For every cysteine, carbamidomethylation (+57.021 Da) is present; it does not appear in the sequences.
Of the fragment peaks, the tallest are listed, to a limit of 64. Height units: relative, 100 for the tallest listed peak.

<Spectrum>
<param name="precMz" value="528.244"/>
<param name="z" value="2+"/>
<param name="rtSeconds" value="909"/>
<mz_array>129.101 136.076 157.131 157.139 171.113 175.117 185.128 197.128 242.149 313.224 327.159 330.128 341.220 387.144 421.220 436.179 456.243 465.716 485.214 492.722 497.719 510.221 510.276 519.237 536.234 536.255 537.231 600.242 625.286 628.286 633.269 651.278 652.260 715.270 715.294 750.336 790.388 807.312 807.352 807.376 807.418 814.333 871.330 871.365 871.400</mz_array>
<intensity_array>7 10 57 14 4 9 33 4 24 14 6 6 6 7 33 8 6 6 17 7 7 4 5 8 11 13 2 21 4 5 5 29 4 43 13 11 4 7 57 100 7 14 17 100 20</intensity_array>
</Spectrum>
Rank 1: AIGVDDYM(+15.99)R (0.99)
Mods: oxidation on M8; Chemical formula: C44H70N12O16S; Matched intensity: 55%; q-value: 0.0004; Neutral mass: 1054.473 Da
Fragment ions:
  175.117 y1
  485.214 y3
  600.242 y4
  715.270 y5
  814.333 y6
  871.365 y7
  436.179 y7(2+)
  492.722 y8(2+)
  185.128 b2
  242.149 b3
  341.220 b4
  456.243 b5
  421.220 y3-CH4SO
  750.336 y6-CH4SO
  157.131 a2
  313.224 a4
  519.237 precursor-H2O(2+)
  171.113 int IG
  330.128 int VDD
  136.076 Imm-Y

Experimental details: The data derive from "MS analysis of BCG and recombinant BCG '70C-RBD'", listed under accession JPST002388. Sauton medium cultures; culture filtrate and cell lysate separated by SDS-PAGE; 40 and 60 kDa bands excised, reduced, alkylated, in-gel trypsin digestion; nanoLC on TripleTOF 5600+ in data-dependent mode. Recorded for this sample: organism: Mycobacterium bovis BCG; medium: Sauton medium; extract: SDS-PAGE gel band, in-gel trypsin digest. Peptides were produced with trypsin as the protease. The mass spectrometer used for acquisition was TripleTOF 5600.